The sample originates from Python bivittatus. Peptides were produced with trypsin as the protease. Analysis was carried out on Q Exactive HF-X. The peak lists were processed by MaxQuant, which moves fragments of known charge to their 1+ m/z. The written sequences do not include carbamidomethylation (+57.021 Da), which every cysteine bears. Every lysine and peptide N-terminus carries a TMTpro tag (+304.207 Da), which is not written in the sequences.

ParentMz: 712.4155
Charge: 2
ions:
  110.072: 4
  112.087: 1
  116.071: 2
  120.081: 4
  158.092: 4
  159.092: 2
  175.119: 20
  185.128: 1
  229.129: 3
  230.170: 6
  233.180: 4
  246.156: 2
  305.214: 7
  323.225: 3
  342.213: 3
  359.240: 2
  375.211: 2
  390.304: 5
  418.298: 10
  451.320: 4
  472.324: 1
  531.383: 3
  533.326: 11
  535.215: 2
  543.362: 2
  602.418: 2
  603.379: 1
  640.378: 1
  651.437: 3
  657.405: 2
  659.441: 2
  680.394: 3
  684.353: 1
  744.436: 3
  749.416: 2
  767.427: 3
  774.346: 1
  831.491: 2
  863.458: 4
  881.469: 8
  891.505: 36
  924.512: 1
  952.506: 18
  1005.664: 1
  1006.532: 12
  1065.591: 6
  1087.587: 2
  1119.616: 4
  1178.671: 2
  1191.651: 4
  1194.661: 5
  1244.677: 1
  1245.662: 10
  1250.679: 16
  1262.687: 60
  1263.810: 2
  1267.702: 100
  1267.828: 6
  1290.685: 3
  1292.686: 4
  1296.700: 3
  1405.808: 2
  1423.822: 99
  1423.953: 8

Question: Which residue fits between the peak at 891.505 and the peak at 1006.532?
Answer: The residue mass of aspartate (D) is 115.027, which matches the gap of 115.027.

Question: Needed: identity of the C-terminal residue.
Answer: It is arginine (R).

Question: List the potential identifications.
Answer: IDFSNAILAR
Chance of being right: 99%

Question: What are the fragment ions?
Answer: 112.09 imm(R-NH3) | 120.08 imm(F) | 158.09 y1-NH3 | 175.12 y1 | 229.13 y2-NH3 | 246.16 y2 | 305.21 cleaved tag | 342.21 y3-NH3 | 359.24 y3 | 390.30 a1 | 418.30 b1 | 472.32 y4 | 533.33 b2 | 543.36 y5 | 640.38 y6-NH3 | 657.41 y6 | 680.39 b3 | 744.44 y7 | 749.42 b4-H2O | 767.43 b4 | 863.46 b5-H2O | 881.47 b5 | 891.51 y8 | 924.51 a6 | 952.51 b6 | 1006.53 y9 | 1065.59 b7 | 1178.67 b8 | 1423.82 prec

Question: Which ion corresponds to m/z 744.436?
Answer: The ion y7 accounts for m/z 744.436: the last 7 residues (SNAILAR), charge 1+.

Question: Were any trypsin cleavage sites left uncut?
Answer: There are none.

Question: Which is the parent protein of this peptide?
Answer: Complement C3 (C3, A0A9F2KVZ1), residues 1299 to 1308.